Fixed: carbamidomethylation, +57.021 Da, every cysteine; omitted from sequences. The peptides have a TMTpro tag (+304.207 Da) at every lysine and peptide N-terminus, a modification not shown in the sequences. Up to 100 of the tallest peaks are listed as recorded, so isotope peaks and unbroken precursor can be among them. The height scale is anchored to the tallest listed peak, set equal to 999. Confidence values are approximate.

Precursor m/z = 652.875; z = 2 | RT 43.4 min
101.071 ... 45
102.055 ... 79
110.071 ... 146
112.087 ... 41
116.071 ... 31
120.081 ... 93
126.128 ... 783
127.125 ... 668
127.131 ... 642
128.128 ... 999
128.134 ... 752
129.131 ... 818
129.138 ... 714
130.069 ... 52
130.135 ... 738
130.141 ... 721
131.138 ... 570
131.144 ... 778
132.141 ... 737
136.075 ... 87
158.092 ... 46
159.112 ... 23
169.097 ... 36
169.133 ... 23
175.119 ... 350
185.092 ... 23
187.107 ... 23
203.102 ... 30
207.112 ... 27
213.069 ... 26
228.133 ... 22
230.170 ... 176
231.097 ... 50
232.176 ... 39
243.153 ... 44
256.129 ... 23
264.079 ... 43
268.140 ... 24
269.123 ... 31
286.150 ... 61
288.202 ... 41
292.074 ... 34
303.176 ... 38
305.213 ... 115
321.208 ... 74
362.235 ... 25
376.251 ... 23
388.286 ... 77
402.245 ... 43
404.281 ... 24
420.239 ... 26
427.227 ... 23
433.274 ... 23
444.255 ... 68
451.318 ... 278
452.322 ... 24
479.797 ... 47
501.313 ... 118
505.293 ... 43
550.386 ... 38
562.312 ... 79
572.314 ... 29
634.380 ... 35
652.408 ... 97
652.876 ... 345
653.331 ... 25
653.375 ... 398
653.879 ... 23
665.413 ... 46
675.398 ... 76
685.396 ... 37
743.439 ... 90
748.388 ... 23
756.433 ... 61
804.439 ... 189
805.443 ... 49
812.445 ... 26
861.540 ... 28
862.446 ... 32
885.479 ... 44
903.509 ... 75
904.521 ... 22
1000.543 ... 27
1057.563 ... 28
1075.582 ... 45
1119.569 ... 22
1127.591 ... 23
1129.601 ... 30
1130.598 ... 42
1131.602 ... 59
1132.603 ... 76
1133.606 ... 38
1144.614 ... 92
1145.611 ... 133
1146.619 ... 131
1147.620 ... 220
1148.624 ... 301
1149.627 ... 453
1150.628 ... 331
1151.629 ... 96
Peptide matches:
1. GAELEVVQR (prob. 0.90)
Modifications: only the fixed ones | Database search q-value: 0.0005 | Residues whose order the peaks leave open: none
Annotated peaks: imm(Q) (101.071), imm(E) (102.055), imm(R-NH3) (112.087), reporter (126.128), reporter (127.125), reporter (127.131), reporter (128.128), reporter (128.134), reporter (129.131), reporter (129.138), reporter (130.135), reporter (130.141), reporter (131.138), reporter (131.144), reporter (132.141), y1-NH3 (158.092), y1 (175.119), y2-NH3 (286.150), y2 (303.176), tag ion (305.213), b1 (362.235), y3 (402.245), b2 (433.274), y4 (501.313), b3 (562.312), prec(2+) (652.876), prec(2+) 13C (653.375), prec(2+) 13C2 (653.879), b4 (675.398), y6 (743.439), b5 (804.439), b5 13C (805.443), b6 (903.509)

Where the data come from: This one is from Arabidopsis thaliana. Experimental condition: material: seedlings; medium: MS solid medium. Cleaved with trypsin. Fragmentation was carried out by HCD, with Q Exactive HF as the instrument.